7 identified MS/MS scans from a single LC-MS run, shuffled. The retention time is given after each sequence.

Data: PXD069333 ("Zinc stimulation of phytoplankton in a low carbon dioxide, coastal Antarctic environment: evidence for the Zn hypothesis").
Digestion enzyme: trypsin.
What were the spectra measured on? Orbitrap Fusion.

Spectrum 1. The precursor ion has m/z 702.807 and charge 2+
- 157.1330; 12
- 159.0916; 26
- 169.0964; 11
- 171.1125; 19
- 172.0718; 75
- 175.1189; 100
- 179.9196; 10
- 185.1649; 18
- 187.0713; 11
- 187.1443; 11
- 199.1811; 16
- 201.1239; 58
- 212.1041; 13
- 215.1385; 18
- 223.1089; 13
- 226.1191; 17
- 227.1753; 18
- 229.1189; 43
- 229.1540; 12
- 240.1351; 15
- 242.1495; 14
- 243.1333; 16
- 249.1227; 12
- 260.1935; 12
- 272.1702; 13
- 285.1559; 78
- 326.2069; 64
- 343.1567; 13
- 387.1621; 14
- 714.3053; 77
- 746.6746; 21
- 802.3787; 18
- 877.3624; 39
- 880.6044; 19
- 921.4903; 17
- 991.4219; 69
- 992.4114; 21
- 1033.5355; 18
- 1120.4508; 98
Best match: NGLENYC[Carbamidomethyl]FTMR
Confidence: 99%
Peak annotations:
internal GL: 171.1125
b2: 172.0718
y1: 175.1189
internal LE-CO: 215.1385
internal LE: 243.1333
internal FT: 249.1227
b3: 285.1559
y5: 714.3053
y6: 877.3624
y8: 1120.4508
tR = 114.8 min

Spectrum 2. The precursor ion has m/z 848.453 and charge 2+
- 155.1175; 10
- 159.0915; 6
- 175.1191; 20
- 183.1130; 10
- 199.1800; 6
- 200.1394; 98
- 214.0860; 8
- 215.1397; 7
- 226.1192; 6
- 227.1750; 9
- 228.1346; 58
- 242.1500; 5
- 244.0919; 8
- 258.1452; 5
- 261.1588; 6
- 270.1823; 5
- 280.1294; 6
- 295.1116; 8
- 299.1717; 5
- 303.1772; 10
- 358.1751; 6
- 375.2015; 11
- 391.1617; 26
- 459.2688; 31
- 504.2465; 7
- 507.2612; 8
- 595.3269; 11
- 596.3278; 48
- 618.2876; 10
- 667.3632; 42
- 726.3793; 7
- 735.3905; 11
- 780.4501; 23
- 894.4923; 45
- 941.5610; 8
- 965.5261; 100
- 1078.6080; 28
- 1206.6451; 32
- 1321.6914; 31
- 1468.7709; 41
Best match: NIFDQIANLAHGVQR
Confidence: 99%
Peak annotations:
y1: 175.1191
a2: 200.1394
b2: 228.1346
internal QI: 242.1500
internal DQ: 244.0919
internal IF: 261.1588
internal IAN: 299.1717
y2: 303.1772
b3-NH3: 358.1751
b3: 375.2015
internal FDQ: 391.1617
y4: 459.2688
internal IFDQ: 504.2465
y11-NH3 2+: 595.3269
y5: 596.3278
b5: 618.2876
y6: 667.3632
y13-NH3 2+: 726.3793
y7: 780.4501
y8: 894.4923
y9: 965.5261
y10: 1078.6080
y12: 1321.6914
y13: 1468.7709
tR = 187.8 min

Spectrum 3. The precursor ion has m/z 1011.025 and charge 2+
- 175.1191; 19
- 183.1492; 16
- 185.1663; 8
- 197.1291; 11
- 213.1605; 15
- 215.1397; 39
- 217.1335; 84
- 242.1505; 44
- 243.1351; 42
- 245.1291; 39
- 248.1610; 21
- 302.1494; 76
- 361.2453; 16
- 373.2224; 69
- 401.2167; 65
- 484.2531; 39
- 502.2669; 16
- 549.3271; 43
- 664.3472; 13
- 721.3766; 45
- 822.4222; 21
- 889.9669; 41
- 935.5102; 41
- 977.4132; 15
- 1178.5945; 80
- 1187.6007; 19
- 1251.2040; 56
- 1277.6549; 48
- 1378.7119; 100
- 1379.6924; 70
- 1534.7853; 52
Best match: LEPFGVTVNELTGDSTLTK
Confidence: 99%
Peak annotations:
a2: 215.1397
internal PF-CO: 217.1335
b2: 243.1351
internal PF: 245.1291
y2: 248.1610
internal PFG: 302.1494
y3: 361.2453
internal PFGV: 401.2167
internal PFGVT: 502.2669
y5: 549.3271
y6: 664.3472
y7: 721.3766
y8: 822.4222
y17 2+: 889.9669
y9: 935.5102
y11: 1178.5945
y12: 1277.6549
y13: 1378.7119
y15: 1534.7853
tR = 168.4 min

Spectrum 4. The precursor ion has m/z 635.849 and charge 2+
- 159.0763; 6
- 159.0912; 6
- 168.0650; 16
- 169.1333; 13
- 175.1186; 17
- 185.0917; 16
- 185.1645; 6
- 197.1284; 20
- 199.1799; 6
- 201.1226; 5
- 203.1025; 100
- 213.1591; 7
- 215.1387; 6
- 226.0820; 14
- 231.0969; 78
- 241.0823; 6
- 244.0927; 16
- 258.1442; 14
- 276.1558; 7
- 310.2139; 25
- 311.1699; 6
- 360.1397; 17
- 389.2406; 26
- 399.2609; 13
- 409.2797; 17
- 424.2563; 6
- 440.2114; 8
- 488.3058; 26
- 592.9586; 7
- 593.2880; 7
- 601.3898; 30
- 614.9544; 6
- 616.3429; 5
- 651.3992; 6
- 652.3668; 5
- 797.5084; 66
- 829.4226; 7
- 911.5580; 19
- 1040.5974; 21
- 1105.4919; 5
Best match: TEENPVLVLEK
Confidence: 99%
Peak annotations:
internal PV-CO: 169.1333
internal VL-CO: 185.1645
internal PV: 197.1284
a2: 203.1025
internal VL: 213.1591
internal EN-H2O: 226.0820
b2: 231.0969
internal EN: 244.0927
y2-H2O: 258.1442
y2: 276.1558
internal PVL: 310.2139
internal NPV: 311.1699
b3: 360.1397
y3: 389.2406
y7 2+: 399.2609
internal PVLV: 409.2797
internal NPVL: 424.2563
internal ENPV: 440.2114
y4: 488.3058
y5: 601.3898
y7: 797.5084
y8: 911.5580
y9: 1040.5974
tR = 107.9 min

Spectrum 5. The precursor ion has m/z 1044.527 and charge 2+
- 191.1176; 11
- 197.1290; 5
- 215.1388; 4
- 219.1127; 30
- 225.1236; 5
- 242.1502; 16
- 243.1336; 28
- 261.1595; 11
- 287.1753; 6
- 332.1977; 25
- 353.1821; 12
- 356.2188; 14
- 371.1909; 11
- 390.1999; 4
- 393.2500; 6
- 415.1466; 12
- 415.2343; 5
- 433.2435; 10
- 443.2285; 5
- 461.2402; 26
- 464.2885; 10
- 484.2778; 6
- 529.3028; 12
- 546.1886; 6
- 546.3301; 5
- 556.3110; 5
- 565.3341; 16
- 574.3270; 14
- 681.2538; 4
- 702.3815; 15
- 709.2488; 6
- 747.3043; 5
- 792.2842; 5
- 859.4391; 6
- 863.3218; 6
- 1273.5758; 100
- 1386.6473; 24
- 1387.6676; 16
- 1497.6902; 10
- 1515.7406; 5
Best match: AFLELQLPSDDMYTAFVK
Confidence: 99%
Peak annotations:
a2: 191.1176
internal LE-CO: 215.1388
b2: 219.1127
internal LE-H2O: 225.1236
internal LQ: 242.1502
internal LE: 243.1336
internal FL: 261.1595
b3: 332.1977
internal ELQ-H2O: 353.1821
internal LEL: 356.2188
internal ELQ: 371.1909
internal FLE: 390.1999
y3: 393.2500
internal PSDD: 415.1466
a4: 433.2435
b4-H2O: 443.2285
b4: 461.2402
y4: 464.2885
internal LELQ: 484.2778
internal PSDDM: 546.1886
a5: 546.3301
b5-H2O: 556.3110
y5: 565.3341
b5: 574.3270
b6: 702.3815
internal PSDDMY: 709.2488
y7: 859.4391
y11: 1273.5758
y12: 1386.6473
y13-NH3: 1497.6902
tR = 196.8 min

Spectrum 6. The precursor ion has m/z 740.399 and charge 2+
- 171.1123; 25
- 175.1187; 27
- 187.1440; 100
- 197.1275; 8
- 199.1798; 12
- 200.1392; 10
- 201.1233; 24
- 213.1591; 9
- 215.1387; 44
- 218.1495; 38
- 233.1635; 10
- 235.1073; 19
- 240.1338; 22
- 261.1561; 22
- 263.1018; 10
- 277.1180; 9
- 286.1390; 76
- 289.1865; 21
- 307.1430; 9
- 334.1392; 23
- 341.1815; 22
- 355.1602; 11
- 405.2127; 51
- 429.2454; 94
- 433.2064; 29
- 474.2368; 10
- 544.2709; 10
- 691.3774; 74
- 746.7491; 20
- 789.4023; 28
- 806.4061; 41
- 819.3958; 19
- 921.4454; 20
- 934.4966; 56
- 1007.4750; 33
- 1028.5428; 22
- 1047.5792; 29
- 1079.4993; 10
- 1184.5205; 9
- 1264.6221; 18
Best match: VADFIKDPAAYAAK
Confidence: 99%
Peak annotations:
b2: 171.1123
y2-H2O: 200.1392
y2-NH3: 201.1233
y2: 218.1495
internal AY: 235.1073
internal PAA: 240.1338
internal DF: 263.1018
b3: 286.1390
y3: 289.1865
internal ADF: 334.1392
internal KDP: 341.1815
internal DPAA: 355.1602
a4: 405.2127
b4: 433.2064
internal PAAYA: 474.2368
y7: 691.3774
y8: 806.4061
y9: 934.4966
b10: 1028.5428
y10: 1047.5792
tR = 99.3 min

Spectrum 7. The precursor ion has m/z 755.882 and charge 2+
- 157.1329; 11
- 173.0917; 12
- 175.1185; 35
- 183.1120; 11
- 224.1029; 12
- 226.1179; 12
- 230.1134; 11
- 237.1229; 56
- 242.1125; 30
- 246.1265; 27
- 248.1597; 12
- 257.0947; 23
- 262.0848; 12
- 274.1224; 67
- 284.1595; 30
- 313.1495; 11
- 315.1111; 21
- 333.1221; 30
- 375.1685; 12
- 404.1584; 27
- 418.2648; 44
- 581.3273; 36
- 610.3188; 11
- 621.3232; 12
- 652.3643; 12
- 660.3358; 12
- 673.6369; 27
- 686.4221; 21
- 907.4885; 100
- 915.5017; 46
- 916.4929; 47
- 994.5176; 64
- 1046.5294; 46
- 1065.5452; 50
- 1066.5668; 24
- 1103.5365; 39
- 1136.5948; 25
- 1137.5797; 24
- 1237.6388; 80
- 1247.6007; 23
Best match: IC[Carbamidomethyl]TAASPSAAYGITK
Confidence: 99%
Peak annotations:
internal TA: 173.0917
internal AAS: 230.1134
a2: 246.1265
y2: 248.1597
internal C[Carbamidomethyl]T: 262.0848
b2: 274.1224
internal C[Carbamidomethyl]TA-H2O: 315.1111
internal C[Carbamidomethyl]TA: 333.1221
b3: 375.1685
internal C[Carbamidomethyl]TAA: 404.1584
y4: 418.2648
y5: 581.3273
y13-H2O 2+: 610.3188
y6: 652.3643
y9: 907.4885
y10: 994.5176
y11: 1065.5452
y12: 1136.5948
y13: 1237.6388
tR = 72.7 min